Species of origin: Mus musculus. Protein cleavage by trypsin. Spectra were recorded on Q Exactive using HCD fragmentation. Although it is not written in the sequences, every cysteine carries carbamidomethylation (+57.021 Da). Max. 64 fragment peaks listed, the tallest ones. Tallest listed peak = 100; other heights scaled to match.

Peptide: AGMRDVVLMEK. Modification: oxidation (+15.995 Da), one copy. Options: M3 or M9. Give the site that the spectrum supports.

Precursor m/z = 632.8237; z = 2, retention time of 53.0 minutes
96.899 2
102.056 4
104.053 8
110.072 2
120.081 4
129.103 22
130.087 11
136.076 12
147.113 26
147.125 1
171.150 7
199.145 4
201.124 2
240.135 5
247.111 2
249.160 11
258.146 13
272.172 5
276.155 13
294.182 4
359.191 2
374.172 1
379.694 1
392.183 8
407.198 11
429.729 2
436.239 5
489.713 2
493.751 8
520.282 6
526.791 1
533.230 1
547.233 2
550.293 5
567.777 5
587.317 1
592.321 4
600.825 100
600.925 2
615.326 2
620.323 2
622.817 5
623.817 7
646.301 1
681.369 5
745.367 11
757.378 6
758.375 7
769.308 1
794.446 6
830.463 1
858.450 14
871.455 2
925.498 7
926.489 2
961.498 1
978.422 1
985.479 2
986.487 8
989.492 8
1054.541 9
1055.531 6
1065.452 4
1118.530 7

y3 at 407.198, b7 at 745.367 and b8 at 858.450 will fit M3 but will not fit M9. Site: M3. Peptide: AGM(+15.99)RDVVLMEK.

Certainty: 99%
Peak annotations:
| m/z | ion |
|---|---|
| 102.056 | imm(E) |
| 104.053 | imm(M) |
| 129.103 | y1-H2O |
| 130.087 | y1-NH3 |
| 147.113 | y1 |
| 258.146 | y2-H2O |
| 276.155 | y2 |
| 374.172 | internal-LME |
| 407.198 | y3 |
| 429.729 | b8++ |
| 520.282 | y4 |
| 547.233 | b5 |
| 600.825 | precursor-CH4SO++ |
| 623.817 | precursor-H2O++ |
| 646.301 | b6 |
| 681.369 | b7-CH4SO |
| 745.367 | b7 |
| 858.450 | b8 |
| 925.498 | b9-CH4SO |
| 961.498 | a9 |
| 989.492 | b9 |
| 1054.541 | b10-CH4SO |
| 1118.530 | b10 |